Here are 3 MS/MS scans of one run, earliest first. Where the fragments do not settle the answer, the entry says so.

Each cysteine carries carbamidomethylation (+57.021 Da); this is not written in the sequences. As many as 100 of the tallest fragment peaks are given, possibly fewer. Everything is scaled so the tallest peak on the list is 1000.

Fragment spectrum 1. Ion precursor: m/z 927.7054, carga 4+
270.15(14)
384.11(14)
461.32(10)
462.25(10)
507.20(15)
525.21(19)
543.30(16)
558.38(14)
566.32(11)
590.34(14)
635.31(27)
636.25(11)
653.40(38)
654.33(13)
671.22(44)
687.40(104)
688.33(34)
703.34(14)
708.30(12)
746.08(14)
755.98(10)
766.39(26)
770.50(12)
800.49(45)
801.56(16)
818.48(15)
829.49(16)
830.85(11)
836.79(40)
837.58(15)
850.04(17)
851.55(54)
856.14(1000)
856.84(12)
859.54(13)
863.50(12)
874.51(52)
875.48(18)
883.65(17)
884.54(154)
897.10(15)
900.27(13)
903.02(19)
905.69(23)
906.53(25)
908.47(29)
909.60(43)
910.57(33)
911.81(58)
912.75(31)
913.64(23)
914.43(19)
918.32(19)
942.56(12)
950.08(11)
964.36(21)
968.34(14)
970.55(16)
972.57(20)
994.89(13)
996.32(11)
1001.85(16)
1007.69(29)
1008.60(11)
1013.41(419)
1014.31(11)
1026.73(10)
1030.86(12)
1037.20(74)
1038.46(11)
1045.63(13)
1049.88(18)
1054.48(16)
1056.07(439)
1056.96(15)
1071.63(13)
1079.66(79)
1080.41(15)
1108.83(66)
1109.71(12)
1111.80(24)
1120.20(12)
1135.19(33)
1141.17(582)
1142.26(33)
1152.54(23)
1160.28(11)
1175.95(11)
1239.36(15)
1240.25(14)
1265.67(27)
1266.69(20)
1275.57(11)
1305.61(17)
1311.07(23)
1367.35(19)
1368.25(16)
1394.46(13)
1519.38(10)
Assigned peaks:
653.40 → b8-H2O+
654.33 → b8-H2O+ isotope
671.22 → b8+
687.40 → y6+
688.33 → y6+ isotope
800.49 → y7+
801.56 → y7+ isotope
1141.17 → b22++
Top hit: SSLPSAGAPDAEFNPNTDHTRDNAQSLILPQLSSR via the M+1 peak (prob. 40%); SSLPSAGAPDAEFN(+0.98)PNTDHTRDNAQSLILPQLSSR (prob. 10%); SSLPSAGAPDAEFNPNTDHTRDN(+0.98)AQSLILPQLSSR (prob. 10%); SSLPSAGAPDAEFNPN(+0.98)TDHTRDNAQSLILPQLSSR (prob. 10%)

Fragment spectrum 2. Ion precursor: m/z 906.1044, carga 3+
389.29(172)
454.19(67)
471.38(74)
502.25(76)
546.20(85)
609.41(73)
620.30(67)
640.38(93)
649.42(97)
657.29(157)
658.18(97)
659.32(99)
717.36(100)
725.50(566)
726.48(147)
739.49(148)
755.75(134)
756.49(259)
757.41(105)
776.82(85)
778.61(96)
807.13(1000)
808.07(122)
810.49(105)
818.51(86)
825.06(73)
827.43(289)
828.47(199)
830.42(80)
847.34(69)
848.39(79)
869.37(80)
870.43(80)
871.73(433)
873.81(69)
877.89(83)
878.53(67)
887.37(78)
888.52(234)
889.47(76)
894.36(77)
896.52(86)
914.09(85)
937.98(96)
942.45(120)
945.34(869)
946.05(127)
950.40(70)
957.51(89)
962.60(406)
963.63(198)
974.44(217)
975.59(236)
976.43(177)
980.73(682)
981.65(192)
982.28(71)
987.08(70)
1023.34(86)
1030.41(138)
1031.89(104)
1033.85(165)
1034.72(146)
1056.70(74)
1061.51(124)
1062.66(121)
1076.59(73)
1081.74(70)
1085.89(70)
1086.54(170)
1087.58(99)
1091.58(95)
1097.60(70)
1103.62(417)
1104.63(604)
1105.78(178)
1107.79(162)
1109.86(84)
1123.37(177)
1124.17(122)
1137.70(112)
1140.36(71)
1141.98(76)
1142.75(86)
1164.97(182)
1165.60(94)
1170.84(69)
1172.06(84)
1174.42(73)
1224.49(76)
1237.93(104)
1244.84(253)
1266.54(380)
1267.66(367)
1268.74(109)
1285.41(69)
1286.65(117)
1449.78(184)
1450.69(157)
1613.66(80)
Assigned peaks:
389.29 → y3+
454.19 → b5-NH3+
471.38 → b5+
502.25 → y4+
640.38 → b6-NH3+
649.42 → y5+
657.29 → b6+
756.49 → b7+
757.41 → b7+ isotope
807.13 → y13++
810.49 → b8-NH3+
827.43 → b8+
828.47 → b8+ isotope
871.73 → y14++
877.89 → b15++
888.52 → y7-NH3+
889.47 → y7-NH3+ isotope
945.34 → y15++
957.51 → b9-NH3+
962.60 → y8+
963.63 → y8+ isotope
974.44 → b9+
980.73 → y16++
1030.41 → y17++
1086.54 → b10-NH3+
1087.58 → b10-NH3+ isotope
1091.58 → y9+
1103.62 → b10+
1164.97 → b20++
1244.84 → y21++
1266.54 → b11+
1267.66 → b11+ isotope
1613.66 → y13+
Top hit: VENGAWVAFEYPDFQ(+0.98)GQQFILEK (prob. 75%); VENGAWVAFEYPDFQGQQ(+0.98)FILEK (prob. 20%)
The doubt is over which residue is modified.

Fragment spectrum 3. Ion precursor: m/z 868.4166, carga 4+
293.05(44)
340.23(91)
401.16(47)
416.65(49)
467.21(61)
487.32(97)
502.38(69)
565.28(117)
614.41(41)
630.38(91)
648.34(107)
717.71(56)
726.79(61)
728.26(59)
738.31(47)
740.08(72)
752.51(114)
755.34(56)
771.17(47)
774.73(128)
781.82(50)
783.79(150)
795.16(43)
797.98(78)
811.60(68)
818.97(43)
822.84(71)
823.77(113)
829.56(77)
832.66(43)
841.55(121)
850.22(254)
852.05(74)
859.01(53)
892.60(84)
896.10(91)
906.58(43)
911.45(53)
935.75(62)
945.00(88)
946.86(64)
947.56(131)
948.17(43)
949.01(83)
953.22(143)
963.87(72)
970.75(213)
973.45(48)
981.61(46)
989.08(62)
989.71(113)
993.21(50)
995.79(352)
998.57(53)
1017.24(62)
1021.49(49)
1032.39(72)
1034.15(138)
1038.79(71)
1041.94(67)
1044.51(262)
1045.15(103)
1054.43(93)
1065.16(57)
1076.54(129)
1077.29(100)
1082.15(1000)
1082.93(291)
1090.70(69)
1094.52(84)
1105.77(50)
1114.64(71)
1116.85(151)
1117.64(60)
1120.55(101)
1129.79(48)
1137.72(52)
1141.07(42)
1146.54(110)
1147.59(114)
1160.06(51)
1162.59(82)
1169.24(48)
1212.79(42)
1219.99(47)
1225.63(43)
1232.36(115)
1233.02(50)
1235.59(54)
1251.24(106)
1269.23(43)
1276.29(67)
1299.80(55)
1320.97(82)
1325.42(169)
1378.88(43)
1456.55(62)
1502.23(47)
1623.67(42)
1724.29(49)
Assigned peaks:
340.23 → b3+
487.32 → b4+
565.28 → y5+
896.10 → y16++
953.22 → b16-H2O++
995.79 → y26+++
1034.15 → b18++
1044.51 → y27+++
1076.54 → y19++
1082.15 → y28+++ or b19++
1147.59 → y10+
1162.59 → b20++
1169.24 → y21++
1299.80 → y23++
1325.42 → b23++
Top hit: IIIFEQENFQGHSHELSGPCPN(+0.98)LKETGMEK (prob. 45%); IIIFEQENFQ(+0.98)GHSHELSGPCPNLKETGMEK (prob. 15%); IIIFEQEN(+0.98)FQGHSHELSGPCPNLKETGMEK (prob. 10%)
The doubt is over which residue is modified.

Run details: Sample organism: Rattus norvegicus. Conditions of this sample: strain: Brown Norway; material: retina. For digestion, trypsin was used. The instrument in this experiment was LTQ Orbitrap Velos. Fragment masses are of low resolution, good to about 0.5 m/z.